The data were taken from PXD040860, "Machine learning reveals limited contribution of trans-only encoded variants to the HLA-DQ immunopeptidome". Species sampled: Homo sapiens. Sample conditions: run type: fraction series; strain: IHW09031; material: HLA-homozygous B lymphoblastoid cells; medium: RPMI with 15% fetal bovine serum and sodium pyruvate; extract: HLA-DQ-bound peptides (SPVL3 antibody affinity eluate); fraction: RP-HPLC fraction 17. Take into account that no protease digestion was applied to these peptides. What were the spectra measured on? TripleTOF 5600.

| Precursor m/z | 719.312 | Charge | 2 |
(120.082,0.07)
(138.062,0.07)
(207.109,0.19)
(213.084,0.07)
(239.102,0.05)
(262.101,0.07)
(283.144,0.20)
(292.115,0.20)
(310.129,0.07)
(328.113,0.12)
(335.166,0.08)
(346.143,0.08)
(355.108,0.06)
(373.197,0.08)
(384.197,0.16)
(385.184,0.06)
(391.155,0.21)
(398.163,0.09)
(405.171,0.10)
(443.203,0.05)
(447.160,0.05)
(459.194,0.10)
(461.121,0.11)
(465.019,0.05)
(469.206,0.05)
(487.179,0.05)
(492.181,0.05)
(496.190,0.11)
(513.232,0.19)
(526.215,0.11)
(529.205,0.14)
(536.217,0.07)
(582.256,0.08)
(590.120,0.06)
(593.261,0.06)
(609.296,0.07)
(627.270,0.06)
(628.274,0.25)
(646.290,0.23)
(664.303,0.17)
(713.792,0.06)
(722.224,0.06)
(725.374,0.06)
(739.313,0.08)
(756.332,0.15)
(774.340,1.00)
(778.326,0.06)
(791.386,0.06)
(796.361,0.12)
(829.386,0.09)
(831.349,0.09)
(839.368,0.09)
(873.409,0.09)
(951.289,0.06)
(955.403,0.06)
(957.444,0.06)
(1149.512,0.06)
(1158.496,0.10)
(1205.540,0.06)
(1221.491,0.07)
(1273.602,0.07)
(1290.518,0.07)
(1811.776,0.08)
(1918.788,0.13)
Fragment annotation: imm F 120.08; a2 207.11; y2 262.10; PAN internal 283.14; PANT internal 384.20; y3 391.16; NTEN internal 459.19; y4 492.18; PANTE internal 513.23; b7-H2O 646.29; b7 664.30; y7-H2O 756.33; y7 774.34; y8 873.41; b12-H2O 1158.50; b13 1290.52
ID: SFGADSVPANTENE
Est. probability: 90%
Other contenders: none found
Molecular formula: C59H88N16O26
Explained intensity: 44%
Protein: Amyloid-beta precursor protein (APP, P05067)
Position in protein: 623-636
Protein's organism: Homo sapiens
Residues the ladder does not order: S1-S6, P8-N10